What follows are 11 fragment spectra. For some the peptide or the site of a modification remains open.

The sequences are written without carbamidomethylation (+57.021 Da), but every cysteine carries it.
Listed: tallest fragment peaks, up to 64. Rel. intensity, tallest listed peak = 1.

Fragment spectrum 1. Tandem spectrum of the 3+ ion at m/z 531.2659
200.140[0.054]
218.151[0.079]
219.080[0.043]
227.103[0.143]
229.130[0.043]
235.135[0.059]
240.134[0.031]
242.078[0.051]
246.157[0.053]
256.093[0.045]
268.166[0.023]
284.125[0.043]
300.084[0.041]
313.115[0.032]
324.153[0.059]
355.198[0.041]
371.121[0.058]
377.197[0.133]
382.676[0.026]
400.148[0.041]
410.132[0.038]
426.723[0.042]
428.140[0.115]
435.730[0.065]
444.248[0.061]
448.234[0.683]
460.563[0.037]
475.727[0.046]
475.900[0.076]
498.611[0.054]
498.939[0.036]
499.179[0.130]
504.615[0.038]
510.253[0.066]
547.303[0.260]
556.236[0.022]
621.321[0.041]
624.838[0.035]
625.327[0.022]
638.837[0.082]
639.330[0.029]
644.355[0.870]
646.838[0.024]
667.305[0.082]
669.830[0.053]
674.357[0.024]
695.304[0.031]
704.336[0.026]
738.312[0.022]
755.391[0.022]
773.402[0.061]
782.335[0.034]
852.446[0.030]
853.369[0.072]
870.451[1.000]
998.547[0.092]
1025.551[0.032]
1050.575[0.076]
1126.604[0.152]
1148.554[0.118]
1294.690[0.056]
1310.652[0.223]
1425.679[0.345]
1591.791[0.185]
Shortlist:
- RSRS[Phospho]PLELEPEAK, probability 0.75
- RS[Phospho]RSPLELEPEAK, probability 0.15
Protein match: DNA damage-binding protein 2 (DDB2, Q92466)
Taxon: Homo sapiens
Ion assignments (first sequence): 200.140 y2-H2O, 218.151 y2, 235.135 b4-H3PO4^2, 284.125 b4^2, 444.248 y4, 498.611 precursor-H3PO4^3, 510.253 b8^2, 638.837 b11-H3PO4^2, 674.357 b12-H3PO4^2, 1025.551 y9, 1050.575 b9-H3PO4, 1148.554 b9, 1591.791 precursor

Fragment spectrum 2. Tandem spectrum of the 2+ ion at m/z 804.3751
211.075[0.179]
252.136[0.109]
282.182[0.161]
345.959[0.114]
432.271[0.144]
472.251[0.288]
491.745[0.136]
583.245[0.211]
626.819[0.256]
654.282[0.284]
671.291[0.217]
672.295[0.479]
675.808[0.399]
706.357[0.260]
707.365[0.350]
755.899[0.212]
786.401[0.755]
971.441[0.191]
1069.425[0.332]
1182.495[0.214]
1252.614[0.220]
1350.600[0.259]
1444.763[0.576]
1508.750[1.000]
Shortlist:
- KEPAITSQNS[Phospho]PEAR, probability 0.65
- KEPAITS[Phospho]QNSPEAR, probability 0.15
- KEPAIT[Phospho]SQNSPEAR, probability 0.05
Protein match: Transcription elongation factor A protein 1 (TCEA1, P23193)
Taxon: Homo sapiens
Ion assignments (first sequence): 282.182 internal PAI, 472.251 y4, 583.245 y10-NH3^2, 626.819 y12-H3PO4^2, 675.808 y12^2, 971.441 y9-H3PO4, 1069.425 y9, 1182.495 y10, 1252.614 y12-H3PO4, 1350.600 y12

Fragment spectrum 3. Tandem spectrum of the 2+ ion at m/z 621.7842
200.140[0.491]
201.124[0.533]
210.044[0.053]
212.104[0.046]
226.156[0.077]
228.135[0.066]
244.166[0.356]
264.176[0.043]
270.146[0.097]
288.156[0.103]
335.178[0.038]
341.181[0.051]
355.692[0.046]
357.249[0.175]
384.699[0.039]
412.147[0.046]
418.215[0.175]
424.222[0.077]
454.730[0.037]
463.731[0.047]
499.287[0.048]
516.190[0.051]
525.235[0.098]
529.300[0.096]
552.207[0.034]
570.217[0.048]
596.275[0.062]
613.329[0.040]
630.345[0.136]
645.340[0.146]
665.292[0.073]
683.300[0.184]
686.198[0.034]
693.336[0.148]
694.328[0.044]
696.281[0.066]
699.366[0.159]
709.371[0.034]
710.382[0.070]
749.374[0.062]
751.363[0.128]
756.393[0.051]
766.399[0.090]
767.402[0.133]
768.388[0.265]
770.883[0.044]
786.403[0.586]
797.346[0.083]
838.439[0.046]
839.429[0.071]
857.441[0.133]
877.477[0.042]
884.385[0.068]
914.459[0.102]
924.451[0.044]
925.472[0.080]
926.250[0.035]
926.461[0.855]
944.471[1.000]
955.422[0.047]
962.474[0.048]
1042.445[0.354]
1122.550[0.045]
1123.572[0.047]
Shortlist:
- TVSASS[Phospho]TGDLPK, probability 0.98
Modifications: phosphorylation on S6
Elemental formula: C48H84N13O23P
Theoretical neutral mass: 1241.5541 Da
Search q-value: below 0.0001
Protein match: SRSF protein kinase 2 (SRPK2, P78362)
Taxon: Homo sapiens
Residues the ladder does not order: T1-V2, G8-D9, P11-K12
Ion assignments: 201.124 b2, 226.156 y2-H2O, 244.166 y2, 270.146 b3-H2O, 288.156 b3, 341.181 b4-H2O, 357.249 y3, 529.300 y5, 613.329 y6-NH3, 630.345 y6, 699.366 y7-H3PO4, 786.403 y8-H3PO4, 797.346 y7, 857.441 y9-H3PO4, 884.385 y8, 944.471 y10-H3PO4, 955.422 y9, 1042.445 y10

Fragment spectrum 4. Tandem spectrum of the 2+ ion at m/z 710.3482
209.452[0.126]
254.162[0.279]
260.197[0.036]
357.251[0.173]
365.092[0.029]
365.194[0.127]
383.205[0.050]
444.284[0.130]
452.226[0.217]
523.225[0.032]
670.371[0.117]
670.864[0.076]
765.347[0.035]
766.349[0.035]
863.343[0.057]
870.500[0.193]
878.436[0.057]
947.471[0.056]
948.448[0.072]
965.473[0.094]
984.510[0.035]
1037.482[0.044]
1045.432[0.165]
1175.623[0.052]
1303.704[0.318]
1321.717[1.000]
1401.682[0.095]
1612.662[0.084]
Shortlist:
- RPES[Phospho]PSEISPIK, probability 0.99
Modifications: phosphorylation on S4
Elemental formula: C58H99N16O23P
Theoretical neutral mass: 1418.6807 Da
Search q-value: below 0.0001
Protein match: Wings apart-like protein homolog (WAPL, Q7Z5K2)
Taxon: Homo sapiens
Residues the ladder does not order: R1-P2, P5-E7, I11-K12
Ion assignments: 254.162 b2, 260.197 y2, 357.251 y3, 365.194 b3-H2O, 383.205 b3, 444.284 y4, 452.226 b4-H3PO4, 523.225 b9-H2O^2, 765.347 b7-H3PO4, 863.343 b7, 870.500 y8, 878.436 b8-H3PO4, 965.473 b9-H3PO4, 1037.482 y9, 1045.432 b9-H2O, 1175.623 b11-H3PO4

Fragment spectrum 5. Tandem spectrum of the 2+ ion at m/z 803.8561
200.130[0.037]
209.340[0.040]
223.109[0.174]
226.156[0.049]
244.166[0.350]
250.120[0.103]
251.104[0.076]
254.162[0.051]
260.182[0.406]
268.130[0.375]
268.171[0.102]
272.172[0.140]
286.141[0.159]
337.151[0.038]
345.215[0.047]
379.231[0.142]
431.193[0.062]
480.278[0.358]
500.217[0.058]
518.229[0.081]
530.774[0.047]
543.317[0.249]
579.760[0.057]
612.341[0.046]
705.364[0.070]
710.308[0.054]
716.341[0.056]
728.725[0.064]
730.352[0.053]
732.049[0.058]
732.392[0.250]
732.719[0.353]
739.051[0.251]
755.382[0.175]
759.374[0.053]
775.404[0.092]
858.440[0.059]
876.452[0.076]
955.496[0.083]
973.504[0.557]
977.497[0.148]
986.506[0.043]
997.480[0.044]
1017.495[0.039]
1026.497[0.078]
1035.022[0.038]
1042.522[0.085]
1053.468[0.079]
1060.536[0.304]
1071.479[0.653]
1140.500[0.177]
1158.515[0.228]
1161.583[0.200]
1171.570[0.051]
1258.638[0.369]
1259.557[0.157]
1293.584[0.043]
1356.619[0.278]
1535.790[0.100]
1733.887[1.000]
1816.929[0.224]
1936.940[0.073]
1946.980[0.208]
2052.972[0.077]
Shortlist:
- YSPTSPTYS[Phospho]PTTPK, probability 0.99
Modifications: phosphorylation on S9
Elemental formula: C69H104N15O27P
Theoretical neutral mass: 1605.6964 Da
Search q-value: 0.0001
Protein match: DNA-directed RNA polymerase II subunit RPB1 (POLR2A, P24928)
Taxon: Homo sapiens
Residues the ladder does not order: Y1-S2, P6-Y8, P10-T11, P13-K14
Ion assignments: 223.109 a2, 226.156 y2-H2O, 244.166 y2, 251.104 b2, 268.130 internal SPT-H2O, 286.141 internal SPT, 345.215 y3, 431.193 b4-H2O, 518.229 b5-H2O, 530.774 y10-H3PO4^2, 543.317 y5, 579.760 y10^2, 612.341 y6-H3PO4, 710.308 y6, 775.404 y7-H3PO4, 876.452 y8-H3PO4, 973.504 y9-H3PO4, 1053.468 y9-H2O, 1060.536 y10-H3PO4, 1071.479 y9, 1140.500 y10-H2O, 1158.515 y10, 1161.583 y11-H3PO4, 1258.638 y12-H3PO4, 1259.557 y11, 1356.619 y12

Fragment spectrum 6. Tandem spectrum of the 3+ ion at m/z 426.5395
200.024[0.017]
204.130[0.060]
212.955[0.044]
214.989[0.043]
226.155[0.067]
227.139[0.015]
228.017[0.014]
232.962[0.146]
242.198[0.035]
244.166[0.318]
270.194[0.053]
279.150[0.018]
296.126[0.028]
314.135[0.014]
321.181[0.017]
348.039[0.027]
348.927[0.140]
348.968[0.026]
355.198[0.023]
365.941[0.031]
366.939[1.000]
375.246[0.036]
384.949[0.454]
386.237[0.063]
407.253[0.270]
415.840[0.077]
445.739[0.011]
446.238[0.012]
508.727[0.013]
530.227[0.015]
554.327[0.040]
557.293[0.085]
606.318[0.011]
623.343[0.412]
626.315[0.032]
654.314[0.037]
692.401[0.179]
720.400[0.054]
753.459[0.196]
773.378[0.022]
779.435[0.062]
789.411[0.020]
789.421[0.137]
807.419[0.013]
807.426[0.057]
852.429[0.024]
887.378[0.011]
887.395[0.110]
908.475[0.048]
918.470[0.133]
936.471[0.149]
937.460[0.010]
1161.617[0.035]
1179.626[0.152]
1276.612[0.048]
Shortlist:
- RIHFS[Phospho]PSEPK, probability 0.99
Modifications: phosphorylation on S5
Elemental formula: C54H85N16O18P
Theoretical neutral mass: 1276.5965 Da
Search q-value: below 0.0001
Protein match: Abnormal spindle-like microcephaly-associated protein (ASPM, Q8IZT6)
Taxon: Homo sapiens
Residues the ladder does not order: R1-I2, P6-E8, P9-K10
Ion assignments: 204.130 b3^2, 226.155 y2-H2O, 227.139 y2-NH3, 242.198 a2, 244.166 y2, 270.194 b2, 279.150 y5^2, 296.126 internal PSE-H2O, 314.135 internal PSE, 355.198 y3-H2O, 407.253 b3, 508.727 b8-H2O^2, 554.327 b4, 557.293 y5, 623.343 b5-H3PO4, 626.315 y6-H3PO4, 720.400 b6-H3PO4, 773.378 y7-H3PO4, 807.426 b7-H3PO4, 887.395 b7-H2O, 936.471 b8-H3PO4

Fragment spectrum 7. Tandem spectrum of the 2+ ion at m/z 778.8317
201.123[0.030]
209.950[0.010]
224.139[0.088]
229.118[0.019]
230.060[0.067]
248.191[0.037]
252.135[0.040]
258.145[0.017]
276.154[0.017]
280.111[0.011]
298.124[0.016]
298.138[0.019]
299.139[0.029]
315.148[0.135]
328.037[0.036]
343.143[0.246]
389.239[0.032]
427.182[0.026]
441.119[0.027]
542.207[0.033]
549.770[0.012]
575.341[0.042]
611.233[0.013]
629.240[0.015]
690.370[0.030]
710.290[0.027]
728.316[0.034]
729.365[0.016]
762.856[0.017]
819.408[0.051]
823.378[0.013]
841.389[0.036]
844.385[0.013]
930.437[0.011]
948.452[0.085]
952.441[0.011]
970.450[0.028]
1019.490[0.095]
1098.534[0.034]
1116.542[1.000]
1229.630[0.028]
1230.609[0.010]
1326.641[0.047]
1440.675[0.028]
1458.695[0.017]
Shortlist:
- CS[Phospho]LPAEEDSVLEK, probability 0.99
Modifications: phosphorylation on S2
Elemental formula: C61H102N15O28PS
Theoretical neutral mass: 1555.6477 Da
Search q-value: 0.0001
Protein match: Microtubule-associated protein 4 (MAP4, P27816)
Taxon: Homo sapiens
Residues the ladder does not order: C1-S2, S9-V10, E12-K13
Ion assignments: 230.060 b2-H3PO4, 258.145 y2-H2O, 276.154 y2, 298.138 internal PAE, 328.037 b2, 343.143 b3-H3PO4, 389.239 y3, 427.182 internal PAEE, 441.119 b3, 542.207 internal PAEED, 549.770 y10-H2O^2, 575.341 y5, 629.240 internal PAEEDS, 690.370 y6, 819.408 y7, 930.437 y8-H2O, 948.452 y8, 1019.490 y9, 1098.534 y10-H2O, 1116.542 y10, 1229.630 y11

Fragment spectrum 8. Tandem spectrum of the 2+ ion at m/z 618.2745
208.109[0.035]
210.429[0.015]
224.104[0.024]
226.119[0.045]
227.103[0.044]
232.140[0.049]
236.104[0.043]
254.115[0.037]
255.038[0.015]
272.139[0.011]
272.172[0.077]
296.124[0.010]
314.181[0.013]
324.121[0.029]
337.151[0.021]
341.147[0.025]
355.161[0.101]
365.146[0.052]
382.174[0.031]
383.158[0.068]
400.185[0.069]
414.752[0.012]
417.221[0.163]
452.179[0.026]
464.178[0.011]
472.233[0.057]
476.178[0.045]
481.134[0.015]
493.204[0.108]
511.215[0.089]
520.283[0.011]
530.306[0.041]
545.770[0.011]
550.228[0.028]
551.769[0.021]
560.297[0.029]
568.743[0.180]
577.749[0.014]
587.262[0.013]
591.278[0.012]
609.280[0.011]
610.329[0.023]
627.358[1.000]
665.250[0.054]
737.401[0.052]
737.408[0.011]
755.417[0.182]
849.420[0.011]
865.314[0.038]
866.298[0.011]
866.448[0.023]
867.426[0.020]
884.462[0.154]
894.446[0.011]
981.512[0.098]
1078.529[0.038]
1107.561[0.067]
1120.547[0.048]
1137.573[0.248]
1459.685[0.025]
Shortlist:
- SS[Phospho]PEQPIGQGR, probability 0.75
- S[Phospho]SPEQPIGQGR, probability 0.20
Protein match: Integrator complex subunit 1 (INTS1, Q8N201)
Taxon: Homo sapiens
Ion assignments (first sequence): 226.119 internal QP, 227.103 internal PE, 232.140 y2, 254.115 b3-H3PO4, 255.038 b2, 314.181 y6^2, 337.151 internal PEQ-H2O, 355.161 internal PEQ, 383.158 b4-H3PO4, 417.221 y4, 481.134 b4, 511.215 b5-H3PO4, 530.306 y5, 610.329 y6-NH3, 627.358 y6, 755.417 y7, 866.448 y8-H2O, 867.426 y8-NH3, 884.462 y8, 981.512 y9

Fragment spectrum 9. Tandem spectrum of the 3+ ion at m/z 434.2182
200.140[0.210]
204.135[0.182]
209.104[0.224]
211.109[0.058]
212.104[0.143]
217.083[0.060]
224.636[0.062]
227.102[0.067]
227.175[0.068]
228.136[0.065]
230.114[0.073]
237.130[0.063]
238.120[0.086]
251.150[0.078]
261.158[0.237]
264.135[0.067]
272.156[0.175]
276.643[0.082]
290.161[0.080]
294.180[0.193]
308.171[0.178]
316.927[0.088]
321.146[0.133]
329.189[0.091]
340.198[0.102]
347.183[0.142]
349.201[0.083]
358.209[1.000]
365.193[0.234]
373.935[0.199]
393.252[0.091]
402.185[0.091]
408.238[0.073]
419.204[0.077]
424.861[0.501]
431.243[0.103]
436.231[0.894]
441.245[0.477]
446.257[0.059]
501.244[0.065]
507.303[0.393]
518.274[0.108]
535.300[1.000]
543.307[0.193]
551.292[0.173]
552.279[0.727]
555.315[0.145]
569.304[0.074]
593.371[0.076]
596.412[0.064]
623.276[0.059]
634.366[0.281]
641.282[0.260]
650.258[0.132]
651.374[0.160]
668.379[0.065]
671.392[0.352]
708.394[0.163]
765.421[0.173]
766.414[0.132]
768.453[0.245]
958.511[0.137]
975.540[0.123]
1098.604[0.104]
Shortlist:
- NLHAVVQT[Phospho]PGGK, probability 0.99
Modifications: phosphorylation on T8
Elemental formula: C53H90N17O19P
Theoretical neutral mass: 1299.6337 Da
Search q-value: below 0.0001
Protein match: Centrosomal protein of 135 kDa (CEP135, Q66GS9)
Taxon: Homo sapiens
Residues the ladder does not order: N1-L2, Q7-T8, G11-K12
Ion assignments: 200.140 a2, 204.135 y2, 209.104 internal HA, 211.109 b2-NH3, 212.104 internal PGG, 228.136 b2, 251.150 internal LH, 261.158 y3, 308.171 internal HAV, 340.198 y4-H2O, 347.183 b3-H2O, 358.209 y4, 365.193 b3, 408.238 a4, 419.204 b4-NH3, 436.231 b4, 441.245 y5-H3PO4, 507.303 a5, 518.274 b5-NH3, 535.300 b5, 569.304 y6-H3PO4, 634.366 b6, 650.258 y6-NH3, 668.379 y7-H3PO4, 975.540 y10-H3PO4

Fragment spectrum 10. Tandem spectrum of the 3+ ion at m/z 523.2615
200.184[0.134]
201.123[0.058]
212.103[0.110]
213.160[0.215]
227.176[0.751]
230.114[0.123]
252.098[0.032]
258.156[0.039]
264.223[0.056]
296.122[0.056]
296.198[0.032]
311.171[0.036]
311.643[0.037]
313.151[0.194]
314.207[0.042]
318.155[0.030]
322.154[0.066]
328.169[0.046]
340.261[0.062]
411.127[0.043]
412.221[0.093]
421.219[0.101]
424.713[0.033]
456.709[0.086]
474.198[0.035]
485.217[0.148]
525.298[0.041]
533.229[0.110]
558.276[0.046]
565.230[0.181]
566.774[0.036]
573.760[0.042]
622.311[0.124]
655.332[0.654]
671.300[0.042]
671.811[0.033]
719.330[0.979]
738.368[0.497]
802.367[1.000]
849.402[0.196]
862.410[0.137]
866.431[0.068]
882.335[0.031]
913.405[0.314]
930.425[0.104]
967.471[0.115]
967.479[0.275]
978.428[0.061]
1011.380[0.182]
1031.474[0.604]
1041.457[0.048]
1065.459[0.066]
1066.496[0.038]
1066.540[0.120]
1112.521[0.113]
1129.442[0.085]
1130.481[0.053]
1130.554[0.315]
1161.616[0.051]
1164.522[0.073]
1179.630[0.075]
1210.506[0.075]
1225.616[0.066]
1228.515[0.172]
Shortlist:
- ILIVTQT[Phospho]PHYM[Oxidation]R, probability 0.99
Modifications: phosphorylation on T7 and oxidation on M11
Elemental formula: C67H111N18O21PS
Theoretical neutral mass: 1566.7630 Da
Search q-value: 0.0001
Protein match: La-related protein 1 (LARP1, Q6PKG0)
Taxon: Homo sapiens
Residues the ladder does not order: T5-T7, M11-R12
Ion assignments: 201.123 internal VT, 212.103 internal TQ-H2O, 213.160 internal IV, 227.176 b2, 230.114 internal TQ, 258.156 y2-CH4SO, 296.198 internal IVT-H2O, 311.643 y4^2, 314.207 internal IVT, 322.154 y2, 340.261 b3, 411.127 internal TQT[Phospho], 421.219 y3-CH4SO, 485.217 y3, 533.229 y8-CH4SO^2, 558.276 y4-CH4SO, 565.230 y8^2, 622.311 y10-H3PO4^2, 655.332 y5-CH4SO, 671.300 y10^2, 719.330 y5, 802.367 y6-H3PO4, 882.335 y6-H2O, 930.425 y7-H3PO4, 1011.380 y7-NH3, 1031.474 y8-H3PO4, 1066.540 b9-NH3, 1129.442 y8, 1130.554 y9-H3PO4, 1164.522 y9-CH4SO, 1210.506 y9-H2O, 1228.515 y9

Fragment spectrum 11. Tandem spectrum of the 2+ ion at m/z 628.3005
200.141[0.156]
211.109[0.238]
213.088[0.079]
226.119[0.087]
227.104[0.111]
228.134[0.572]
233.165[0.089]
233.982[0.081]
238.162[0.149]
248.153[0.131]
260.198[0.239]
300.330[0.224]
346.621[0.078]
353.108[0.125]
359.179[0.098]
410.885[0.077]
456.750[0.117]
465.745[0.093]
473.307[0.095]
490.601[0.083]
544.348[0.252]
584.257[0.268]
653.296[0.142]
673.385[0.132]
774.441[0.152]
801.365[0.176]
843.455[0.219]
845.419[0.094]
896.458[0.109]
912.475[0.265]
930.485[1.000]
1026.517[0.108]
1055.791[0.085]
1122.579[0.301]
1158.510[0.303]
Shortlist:
- LNSS[Phospho]TEANVIK, probability 0.80
- LNS[Phospho]STEANVIK, probability 0.15
Protein match: Nuclear receptor coactivator 7 (NCOA7, Q8NI08)
Taxon: Homo sapiens
Ion assignments (first sequence): 200.141 a2, 211.109 b2-NH3, 228.134 b2, 260.198 y2, 465.745 y9-H3PO4^2, 473.307 y4, 544.348 y5, 673.385 y6, 774.441 y7, 843.455 y8-H3PO4, 930.485 y9-H3PO4

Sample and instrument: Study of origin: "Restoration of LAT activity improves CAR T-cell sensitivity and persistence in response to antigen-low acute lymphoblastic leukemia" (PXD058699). Species: Homo sapiens. The study asks why CD22BBz CAR T-cells respond poorly to antigen-low leukemia, using SILAC phosphoproteomics. CD22BBz CAR Jurkat cells were co-incubated for 15 minutes with NALM6 cells expressing wild-type or low CD22. Heavy and light CAR-Jurkat cells were mixed per replicate, with label-flip in two of four replicates. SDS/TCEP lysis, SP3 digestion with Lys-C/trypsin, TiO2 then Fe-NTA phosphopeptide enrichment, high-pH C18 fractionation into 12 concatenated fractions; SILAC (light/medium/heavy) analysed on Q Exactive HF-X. enzyme=trypsin. Instrument for these spectra: Q Exactive HF-X. Fragment m/z values are singly charged equivalents where a charge could be assigned, and as recorded otherwise.